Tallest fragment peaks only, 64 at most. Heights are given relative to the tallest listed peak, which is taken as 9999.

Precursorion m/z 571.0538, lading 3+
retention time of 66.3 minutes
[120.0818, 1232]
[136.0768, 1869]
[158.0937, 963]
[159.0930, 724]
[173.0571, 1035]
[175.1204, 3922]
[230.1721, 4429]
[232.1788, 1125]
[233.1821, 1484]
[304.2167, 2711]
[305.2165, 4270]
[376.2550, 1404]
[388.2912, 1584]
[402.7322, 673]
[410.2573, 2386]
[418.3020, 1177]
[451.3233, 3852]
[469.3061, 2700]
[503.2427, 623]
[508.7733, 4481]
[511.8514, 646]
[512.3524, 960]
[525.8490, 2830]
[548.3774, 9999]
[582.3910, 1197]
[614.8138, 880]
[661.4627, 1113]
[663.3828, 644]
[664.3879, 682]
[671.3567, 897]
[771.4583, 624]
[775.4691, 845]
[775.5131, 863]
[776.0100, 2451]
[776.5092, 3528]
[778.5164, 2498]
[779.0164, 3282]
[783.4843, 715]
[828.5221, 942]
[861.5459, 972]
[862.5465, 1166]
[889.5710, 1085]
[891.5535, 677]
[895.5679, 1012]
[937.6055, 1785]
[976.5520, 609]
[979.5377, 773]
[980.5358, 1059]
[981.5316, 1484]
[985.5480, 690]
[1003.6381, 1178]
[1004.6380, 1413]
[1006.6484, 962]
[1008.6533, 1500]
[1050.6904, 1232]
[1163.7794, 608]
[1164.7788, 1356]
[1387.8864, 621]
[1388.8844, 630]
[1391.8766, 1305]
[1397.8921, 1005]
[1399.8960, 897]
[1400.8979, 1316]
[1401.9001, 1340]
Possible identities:
- [TMTpro]-AK[TMTpro]EILPK[TMTpro], fair
- [TMTpro]-AK[TMTpro]EIIPK[TMTpro], speculative
These differ only by I and L, which have the same mass.
Measured neutral mass: 1710.140 Da
Peak labels, assuming the first:
- y1, 451.3233
- y2, 548.3774
- y3, 661.4627
- b1, 376.2550
- b3, 937.6055
- b3(2+), 469.3061
- b4, 1050.6904
- b4(2+), 525.8490
- b5, 1163.7794
- b5(2+), 582.3910
- tag ion, 305.2165

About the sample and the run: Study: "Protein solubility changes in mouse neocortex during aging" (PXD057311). Organism: Mus musculus. Sample conditions: run type: fraction series; material: neocortex; fraction: basic pH fraction 20. Proteolysis: trypsin. The spectra come from Orbitrap Exploris 480, and fragmentation was by HCD.